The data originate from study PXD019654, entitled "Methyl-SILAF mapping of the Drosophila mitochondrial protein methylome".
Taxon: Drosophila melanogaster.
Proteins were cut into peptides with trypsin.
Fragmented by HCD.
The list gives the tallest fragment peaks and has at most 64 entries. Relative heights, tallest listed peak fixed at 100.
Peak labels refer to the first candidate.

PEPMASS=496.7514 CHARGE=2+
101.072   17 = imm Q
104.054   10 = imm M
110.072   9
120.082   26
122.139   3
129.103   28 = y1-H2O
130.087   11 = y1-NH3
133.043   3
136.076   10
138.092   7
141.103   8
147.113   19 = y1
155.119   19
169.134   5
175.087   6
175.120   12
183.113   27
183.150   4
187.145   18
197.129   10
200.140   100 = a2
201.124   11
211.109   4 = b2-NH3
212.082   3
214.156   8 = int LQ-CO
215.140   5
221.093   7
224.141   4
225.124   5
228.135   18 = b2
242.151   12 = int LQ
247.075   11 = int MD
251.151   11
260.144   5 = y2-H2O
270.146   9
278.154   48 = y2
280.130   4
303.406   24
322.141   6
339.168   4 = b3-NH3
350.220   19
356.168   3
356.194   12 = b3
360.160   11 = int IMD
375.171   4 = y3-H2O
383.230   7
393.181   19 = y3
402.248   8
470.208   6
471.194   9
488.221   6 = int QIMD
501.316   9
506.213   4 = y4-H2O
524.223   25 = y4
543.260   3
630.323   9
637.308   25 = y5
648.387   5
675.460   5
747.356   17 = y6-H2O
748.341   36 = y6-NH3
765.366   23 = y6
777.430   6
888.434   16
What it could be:
1. NLQIMDMK | 99%
PTMs: none
Chemical formula: C41H73N11O13S2
Precursor error: +5.2 ppm
Cleavages seen: 6 of 7
From protein: LD39232p2 (Dmel\CG43346, M9NEW0)
Species: Drosophila melanogaster
Observed mass: 991.488 Da
Stretches of unproven order: N1-L2